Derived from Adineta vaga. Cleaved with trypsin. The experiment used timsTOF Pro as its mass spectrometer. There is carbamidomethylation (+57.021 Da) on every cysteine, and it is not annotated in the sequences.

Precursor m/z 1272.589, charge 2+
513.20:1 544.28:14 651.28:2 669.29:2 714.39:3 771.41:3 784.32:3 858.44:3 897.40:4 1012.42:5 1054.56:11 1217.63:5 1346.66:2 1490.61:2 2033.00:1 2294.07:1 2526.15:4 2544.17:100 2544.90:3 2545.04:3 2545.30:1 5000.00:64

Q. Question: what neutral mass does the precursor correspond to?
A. The expression (m/z − 1.00728) × 2 evaluates to 2543.163 Da.

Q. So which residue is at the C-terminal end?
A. Arginine (R)

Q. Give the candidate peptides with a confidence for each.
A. YSFDGVDIDWEYPVSGGLPGNTR (very high)

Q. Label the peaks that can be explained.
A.
y5+ 544.28
y7+ 714.39
y8+ 771.41
y9+ 858.44
y11+ 1054.56
y12+ 1217.63
y13+ 1346.66
y21+ 2294.07
b4+ 513.20
b6+ 669.29
b7+ 784.32
b8+ 897.40
b9+ 1012.42
b12+ 1490.61
b6-H2O+ 651.28
parent+ 2544.17

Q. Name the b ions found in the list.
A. b4, b6, b7, b8, b9 and b12.